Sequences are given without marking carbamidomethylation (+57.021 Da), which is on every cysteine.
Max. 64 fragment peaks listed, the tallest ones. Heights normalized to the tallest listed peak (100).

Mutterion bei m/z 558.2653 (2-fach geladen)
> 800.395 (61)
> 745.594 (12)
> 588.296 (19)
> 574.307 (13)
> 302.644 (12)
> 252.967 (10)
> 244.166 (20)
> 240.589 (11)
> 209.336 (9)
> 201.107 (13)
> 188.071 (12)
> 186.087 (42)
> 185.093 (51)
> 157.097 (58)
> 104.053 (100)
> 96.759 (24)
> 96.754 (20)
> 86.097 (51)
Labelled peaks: immonium M = 104.05 | a2 = 157.10 | b2 = 185.09 | y2 = 244.17 | y5 = 574.31 | y7 = 800.40
Shortlist:
  SPMPEACVPK (confidence 90%)
Elemental formula: C47H78N12O15S2
Monoisotopic mass: 1114.5151 Da
Mass error: +0.8 ppm
Share of listed intensity explained: 56%
Bond coverage: 4 of 9
Precursor neutral mass: 1114.516 Da

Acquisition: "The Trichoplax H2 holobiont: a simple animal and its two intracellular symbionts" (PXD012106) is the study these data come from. Organism: Trichoplax sp. H2. Experimental condition: material: whole animals. Digestion of the proteins employed trypsin. Instrument: Q Exactive; fragmentation: HCD.